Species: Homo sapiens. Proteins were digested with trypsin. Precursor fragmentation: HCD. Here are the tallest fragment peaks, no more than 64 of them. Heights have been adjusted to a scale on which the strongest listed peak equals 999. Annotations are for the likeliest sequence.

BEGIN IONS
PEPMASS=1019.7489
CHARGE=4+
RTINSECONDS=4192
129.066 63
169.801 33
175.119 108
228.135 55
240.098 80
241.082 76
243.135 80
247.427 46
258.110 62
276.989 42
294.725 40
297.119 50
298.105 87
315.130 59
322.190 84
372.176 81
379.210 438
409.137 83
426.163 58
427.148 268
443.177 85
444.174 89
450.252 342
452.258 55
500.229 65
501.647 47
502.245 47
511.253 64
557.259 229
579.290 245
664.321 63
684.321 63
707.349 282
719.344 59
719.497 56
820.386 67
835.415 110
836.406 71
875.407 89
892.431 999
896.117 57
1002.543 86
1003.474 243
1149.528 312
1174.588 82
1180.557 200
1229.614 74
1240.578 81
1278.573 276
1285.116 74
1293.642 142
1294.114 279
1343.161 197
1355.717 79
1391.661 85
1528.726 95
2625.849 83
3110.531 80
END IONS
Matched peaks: 175.119 -> y1 +R, 322.190 -> y2 +F, 379.210 -> y3 +G, 450.252 -> y4 +A, 579.290 -> y5 +E, 707.349 -> y6 +Q, 835.415 -> y7 +Q, 892.431 -> y8 +G, 1149.528 -> y10 +EQ, 1278.573 -> y11 +E, 1391.661 -> y12 +L, 315.130 -> b3 +QGE, 444.174 -> b4 +E, 557.259 -> b5 +L, 1240.578 -> b11, 1229.614 -> b22++, 1293.642 -> b23++ +Q, 1343.161 -> b24++ +V, 1528.726 -> b27++ +LEE, 875.407 -> y8-NH3, 1003.474 -> y9-NH3, 297.119 -> b3-H2O, 298.105 -> b3-NH3, 426.163 -> b4-H2O, 427.148 -> b4-NH3, 1285.116 -> b23-NH3++, 129.066 -> internal AG, 228.135 -> internal VQ, 240.098 -> internal QE-H2O, 243.135 -> internal EL, 258.110 -> internal QE, 372.176 -> internal EEL, 443.177 -> internal PSEE, 684.321 -> internal PSEELQ
Possible peptides:
1. QGEELPSEELQESQGLLHPQEVQVLEEQGQQEAGFR - high, 90%
2. QEGELPSEELQESQGLLHPQEVQVLEEQGQQEAGFR - very low, 5%
PTMs: none | Chemical formula: C173H271N49O65 | Share of listed intensity explained: 75% | Protein: Rho guanine nucleotide exchange factor 35 (ARHGEF35, A5YM69) | Residues: 206-241 | Measured neutral mass: 4074.966 Da | Residues the ladder does not order: Q1-E3, P6-Q11, E12-V22